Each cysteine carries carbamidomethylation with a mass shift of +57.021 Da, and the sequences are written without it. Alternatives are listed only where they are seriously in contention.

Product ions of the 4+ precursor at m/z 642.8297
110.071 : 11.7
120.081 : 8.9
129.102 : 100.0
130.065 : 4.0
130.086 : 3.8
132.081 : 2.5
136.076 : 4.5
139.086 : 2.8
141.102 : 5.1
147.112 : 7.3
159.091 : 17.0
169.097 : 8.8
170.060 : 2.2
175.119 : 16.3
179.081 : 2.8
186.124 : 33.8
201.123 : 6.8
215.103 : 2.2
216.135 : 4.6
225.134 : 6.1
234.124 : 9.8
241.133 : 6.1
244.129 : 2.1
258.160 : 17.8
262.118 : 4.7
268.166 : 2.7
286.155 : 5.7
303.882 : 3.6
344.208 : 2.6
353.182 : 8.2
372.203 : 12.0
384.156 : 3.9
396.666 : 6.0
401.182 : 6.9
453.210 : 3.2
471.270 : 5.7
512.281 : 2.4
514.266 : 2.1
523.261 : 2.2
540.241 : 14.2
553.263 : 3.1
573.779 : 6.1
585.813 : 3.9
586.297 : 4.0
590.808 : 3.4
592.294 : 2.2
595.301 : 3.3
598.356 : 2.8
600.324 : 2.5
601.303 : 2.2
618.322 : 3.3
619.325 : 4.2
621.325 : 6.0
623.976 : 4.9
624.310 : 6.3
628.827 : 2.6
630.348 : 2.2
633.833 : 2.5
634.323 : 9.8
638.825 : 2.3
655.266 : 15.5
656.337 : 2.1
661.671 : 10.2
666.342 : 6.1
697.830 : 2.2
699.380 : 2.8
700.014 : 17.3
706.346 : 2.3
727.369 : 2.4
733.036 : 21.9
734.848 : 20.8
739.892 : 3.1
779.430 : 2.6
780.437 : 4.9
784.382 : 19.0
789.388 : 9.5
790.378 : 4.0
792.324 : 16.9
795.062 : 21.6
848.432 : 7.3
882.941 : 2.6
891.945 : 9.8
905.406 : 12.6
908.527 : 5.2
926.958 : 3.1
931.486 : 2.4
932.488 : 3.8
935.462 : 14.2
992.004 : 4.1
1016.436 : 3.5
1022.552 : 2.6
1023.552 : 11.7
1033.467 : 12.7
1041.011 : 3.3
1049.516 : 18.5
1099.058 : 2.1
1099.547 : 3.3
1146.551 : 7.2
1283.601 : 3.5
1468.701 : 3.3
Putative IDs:
  GKWVDLSSKVGQHLQLHDSYDR [high, 99%]
Modifications: none
Chemical formula: C113H174N34O35
Monoisotopic mass: 2567.2881 Da
Cleavages seen: 18 of 21
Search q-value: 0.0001
Taxon: Homo sapiens
Neutral mass: 2567.290 Da
Order taken from the database: G1-K2, G11-Q12, Y20-D21
Peak assignments: 186.124: b2, 733.036: y19+++, 795.062: y20+++, 734.848: y12++, 784.382: y13++, 1049.516: y18++, 258.160: internal-WV-CO, 700.014: y18+++, 159.091: imm(W), 792.324: y6, 175.119: y1, 655.266: y5, 935.462: y16++, 540.241: y4, 1033.467: y8, 905.406: y7, 372.203: b3, 110.071: imm(H), 661.671: y17+++, 891.945: y15++, 169.097: b2-NH3, 848.432: y14++, 1146.551: y9, 401.182: internal-WVD, 201.123: internal-LS, 624.310: y16+++ iso1, 573.779: y9++, 396.666: y6++, 286.155: internal-WV, 471.270: b4, 623.976: y16+++, 216.135: internal-SK, 136.076: imm(Y), 992.004: y17++, 586.297: b5, 1283.601: y10, 1016.436: y8-NH3, 1468.701: y12, 1041.011: y18-NH3++, 453.210: y3, 699.380: b6, 344.208: a3, 882.941: y15-H2O++, 523.261: y13+++, 215.103: internal-VD, 697.830: y11-NH3++, 1099.058: y19++, 514.266: internal-WVDL

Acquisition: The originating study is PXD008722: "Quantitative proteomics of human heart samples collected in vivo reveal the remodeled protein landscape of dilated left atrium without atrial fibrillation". The sample material stems from Homo sapiens. Experimental condition: material: right atrium biopsy; clinical group: mitral valve regurgitation; fraction: 5. Proteins were digested with trypsin. Precursors were fragmented using HCD; instrument: Q Exactive.